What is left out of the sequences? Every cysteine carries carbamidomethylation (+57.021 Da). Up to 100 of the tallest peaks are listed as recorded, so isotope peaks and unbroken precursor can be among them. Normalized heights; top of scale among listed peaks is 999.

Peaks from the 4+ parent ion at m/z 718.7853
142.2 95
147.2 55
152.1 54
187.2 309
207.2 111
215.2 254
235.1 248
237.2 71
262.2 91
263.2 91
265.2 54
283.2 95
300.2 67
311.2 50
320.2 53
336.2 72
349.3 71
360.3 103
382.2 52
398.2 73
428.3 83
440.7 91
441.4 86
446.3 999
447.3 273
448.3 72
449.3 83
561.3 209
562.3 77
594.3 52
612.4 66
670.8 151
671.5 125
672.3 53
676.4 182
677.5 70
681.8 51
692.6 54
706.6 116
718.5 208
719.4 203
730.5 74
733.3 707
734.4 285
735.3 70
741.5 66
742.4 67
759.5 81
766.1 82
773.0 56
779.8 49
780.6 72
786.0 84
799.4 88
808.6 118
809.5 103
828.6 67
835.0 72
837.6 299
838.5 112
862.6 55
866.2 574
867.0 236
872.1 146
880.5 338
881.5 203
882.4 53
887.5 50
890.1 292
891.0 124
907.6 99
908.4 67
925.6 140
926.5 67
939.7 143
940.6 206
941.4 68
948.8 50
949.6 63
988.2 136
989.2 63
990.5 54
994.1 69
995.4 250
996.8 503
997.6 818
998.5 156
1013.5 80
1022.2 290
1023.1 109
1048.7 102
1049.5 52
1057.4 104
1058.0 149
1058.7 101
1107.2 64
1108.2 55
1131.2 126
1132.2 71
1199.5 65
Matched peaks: 147.2 (y(1)) | 262.2 (y(2)) | 349.3 (y(3)) | 446.3 (y(4)) | 561.3 (y(5)) | 676.4 (y(6)) | 733.3 (y(7)) | 880.5 (y(8)) | 440.7 (y(8)++) | 995.4 (y(9)) | 1199.5 (y(11)) | 786.0 (y(14)++) | 872.1 (y(16)++) | 907.6 (y(17)++) | 1022.2 (y(20)++) | 1057.4 (y(21)++) | 1131.2 (y(22)++) | 215.2 (b(2)) | 449.3 (b(4)) | 612.4 (b(5)) | 759.5 (b(6)) | 887.5 (b(8)) | 837.6 (b(16)++) | 866.2 (b(17)++) | 939.7 (b(18)++) | 996.8 (b(19)++) | 428.3 (y(4)-H2O) | 360.3 (b(3)-H2O) | 187.2 (a(2)) | 447.3 (y(4) M+1) | 562.3 (y(5) M+1) | 677.5 (y(6) M+1) | 734.4 (y(7) M+1) | 881.5 (y(8) M+1)
Plausible peptides:
  LTYAYFAGGDAGDAFDGFDFGDDPSDK and a calcium ion in place of two protons (+37.947 Da), position not fixed by the fragments: probable, 90%
Measured neutral mass: 2871.112 Da

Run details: Plasma EVs isolated by size-exclusion chromatography, digested with PreOmics kit, analysed on EASY-nLC 1200 with Orbitrap Fusion Lumos, DDA, 90 min gradient. The peptides come from proteins digested with trypsin. Peptides were fragmented with HCD and the spectra were recorded on Orbitrap Fusion Lumos. Low-resolution MS/MS; allow 0.5 m/z on fragment masses.